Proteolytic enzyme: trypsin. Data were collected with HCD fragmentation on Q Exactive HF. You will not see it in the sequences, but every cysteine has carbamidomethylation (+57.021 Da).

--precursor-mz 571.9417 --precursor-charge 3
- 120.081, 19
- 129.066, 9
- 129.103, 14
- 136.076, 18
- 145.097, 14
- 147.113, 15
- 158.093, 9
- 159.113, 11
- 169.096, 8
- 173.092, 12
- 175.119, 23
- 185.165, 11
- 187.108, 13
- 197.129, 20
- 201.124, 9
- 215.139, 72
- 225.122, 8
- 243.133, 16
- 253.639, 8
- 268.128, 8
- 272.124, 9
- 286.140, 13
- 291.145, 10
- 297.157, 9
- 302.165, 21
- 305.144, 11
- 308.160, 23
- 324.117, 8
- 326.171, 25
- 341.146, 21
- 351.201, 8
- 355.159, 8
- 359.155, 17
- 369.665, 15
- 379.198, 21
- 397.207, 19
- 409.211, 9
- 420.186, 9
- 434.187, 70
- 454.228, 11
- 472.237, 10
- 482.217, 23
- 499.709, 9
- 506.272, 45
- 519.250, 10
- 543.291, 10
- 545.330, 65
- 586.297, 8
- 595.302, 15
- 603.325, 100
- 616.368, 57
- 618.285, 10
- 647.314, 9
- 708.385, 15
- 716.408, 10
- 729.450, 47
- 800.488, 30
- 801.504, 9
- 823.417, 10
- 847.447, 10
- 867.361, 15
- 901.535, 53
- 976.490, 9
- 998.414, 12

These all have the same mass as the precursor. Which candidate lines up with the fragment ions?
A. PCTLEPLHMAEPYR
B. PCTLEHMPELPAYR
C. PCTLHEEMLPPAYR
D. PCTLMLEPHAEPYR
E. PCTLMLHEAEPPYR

Chosen: C (PCTLHEEMLPPAYR).

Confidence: very strong
Peaks accounted for: 136.076 immonium Y; 158.093 y1-NH3; 175.119 y1; 253.639 y4(2+); 302.165 y5(2+); 305.144 b5(2+); 369.665 b6(2+); 434.187 b7(2+); 499.709 b8(2+); 506.272 y4; 586.297 y5-NH3; 603.325 y5; 716.408 y6; 847.447 y7; 867.361 b7; 976.490 y8; 998.414 b8